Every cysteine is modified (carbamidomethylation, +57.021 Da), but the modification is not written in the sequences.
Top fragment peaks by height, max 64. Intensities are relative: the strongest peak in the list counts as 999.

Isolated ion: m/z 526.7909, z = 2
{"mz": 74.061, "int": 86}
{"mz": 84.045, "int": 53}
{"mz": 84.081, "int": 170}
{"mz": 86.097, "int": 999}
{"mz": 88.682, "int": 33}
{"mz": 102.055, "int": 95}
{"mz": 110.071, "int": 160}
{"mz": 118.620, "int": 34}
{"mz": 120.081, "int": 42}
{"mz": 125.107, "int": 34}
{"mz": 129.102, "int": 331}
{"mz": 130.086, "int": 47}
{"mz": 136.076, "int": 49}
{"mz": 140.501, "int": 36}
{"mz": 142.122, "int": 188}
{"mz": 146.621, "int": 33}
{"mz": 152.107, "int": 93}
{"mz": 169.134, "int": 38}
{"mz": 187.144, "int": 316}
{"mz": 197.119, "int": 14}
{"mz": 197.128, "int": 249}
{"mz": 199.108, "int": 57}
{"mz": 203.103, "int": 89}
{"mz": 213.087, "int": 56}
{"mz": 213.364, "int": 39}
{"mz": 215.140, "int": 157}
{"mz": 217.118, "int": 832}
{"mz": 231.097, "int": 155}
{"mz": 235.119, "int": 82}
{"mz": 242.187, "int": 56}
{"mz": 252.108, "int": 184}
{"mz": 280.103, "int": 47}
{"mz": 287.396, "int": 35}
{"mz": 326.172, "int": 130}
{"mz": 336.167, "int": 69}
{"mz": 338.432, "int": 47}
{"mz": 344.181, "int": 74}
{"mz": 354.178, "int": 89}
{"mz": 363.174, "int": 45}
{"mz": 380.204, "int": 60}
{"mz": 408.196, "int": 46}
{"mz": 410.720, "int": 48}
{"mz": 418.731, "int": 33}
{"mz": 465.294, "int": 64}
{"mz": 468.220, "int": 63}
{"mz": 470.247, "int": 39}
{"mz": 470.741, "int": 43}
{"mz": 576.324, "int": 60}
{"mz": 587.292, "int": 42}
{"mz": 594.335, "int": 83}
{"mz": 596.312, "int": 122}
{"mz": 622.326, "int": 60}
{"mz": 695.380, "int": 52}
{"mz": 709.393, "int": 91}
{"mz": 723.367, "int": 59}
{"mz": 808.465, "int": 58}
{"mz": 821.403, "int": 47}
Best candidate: LTEIKNHPT [99%]
PTMs: none
Calculated monoisotopic mass: 1051.5662 Da
Matched intensity: 73%
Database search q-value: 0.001
From protein: Apolipoprotein A-I (Apoa1, P04639)
Protein positions: 197-205
Neutral mass: 1051.567 Da
Specificity: one end was not made by the enzyme
Order not shown by the fragments: P8-T9
Identified fragments:
217.118	y2
354.178	y3
468.220	y4
596.312	y5
709.393	y6
470.247	y8++
215.140	b2
344.181	b3
418.731	b7++
102.055	y1-H2O
199.108	y2-H2O
336.167	y3-H2O
821.403	y7-NH3
410.720	y7-H2O++
197.128	b2-H2O
326.172	b3-H2O
187.144	a2
203.103	internal-TE-CO
213.087	internal-TE-H2O
231.097	internal-TE
235.119	internal-HP
242.187	internal-IK
252.108	internal-NH
380.204	internal-KNH
74.061	immonium T
84.045	immonium E-H2O
84.081	immonium K-NH3
86.097	immonium L/I
110.071	immonium H

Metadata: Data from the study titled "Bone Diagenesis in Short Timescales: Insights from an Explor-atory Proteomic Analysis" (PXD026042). The sample was sourced from Rattus rattus. Sample details: material: limb bone; extract: acid-insoluble guanidine hydrochloride extract. Enzymatic digestion was performed using trypsin. The measurements were made on Q Exactive HF.